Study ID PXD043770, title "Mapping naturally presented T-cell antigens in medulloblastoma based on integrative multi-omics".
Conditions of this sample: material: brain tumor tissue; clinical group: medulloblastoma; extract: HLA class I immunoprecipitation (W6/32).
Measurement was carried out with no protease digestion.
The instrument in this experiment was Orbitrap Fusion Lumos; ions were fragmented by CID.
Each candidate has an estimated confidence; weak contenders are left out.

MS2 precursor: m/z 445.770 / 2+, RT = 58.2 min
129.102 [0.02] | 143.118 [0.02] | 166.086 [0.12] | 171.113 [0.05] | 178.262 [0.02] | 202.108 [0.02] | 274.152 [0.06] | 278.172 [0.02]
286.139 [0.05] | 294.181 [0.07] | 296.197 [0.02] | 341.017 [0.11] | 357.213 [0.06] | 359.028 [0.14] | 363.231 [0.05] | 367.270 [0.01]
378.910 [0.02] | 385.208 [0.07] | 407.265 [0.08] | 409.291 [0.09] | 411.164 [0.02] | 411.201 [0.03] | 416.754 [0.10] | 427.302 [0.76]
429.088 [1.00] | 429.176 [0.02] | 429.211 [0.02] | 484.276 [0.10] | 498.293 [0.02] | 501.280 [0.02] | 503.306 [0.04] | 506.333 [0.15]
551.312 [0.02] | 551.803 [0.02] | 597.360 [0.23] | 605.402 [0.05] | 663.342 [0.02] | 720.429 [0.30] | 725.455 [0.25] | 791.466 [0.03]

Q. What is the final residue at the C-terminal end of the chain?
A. Phenylalanine, symbol F.

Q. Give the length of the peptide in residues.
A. 8 amino acid residues.

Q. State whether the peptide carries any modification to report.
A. No, none to report.

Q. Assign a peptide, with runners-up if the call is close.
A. VADVVIKF (0.99)

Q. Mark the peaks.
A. 143.118 -> a2, 166.086 -> y1, 171.113 -> b2, 286.139 -> b3, 294.181 -> y2, 357.213 -> a4, 363.231 -> b7 2+, 385.208 -> b4, 407.265 -> y3, 484.276 -> b5, 506.333 -> y4, 597.360 -> b6, 605.402 -> y5, 720.429 -> y6, 725.455 -> b7, 791.466 -> y7

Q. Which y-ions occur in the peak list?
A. y1, y2, y3, y4, y5, y6 and y7.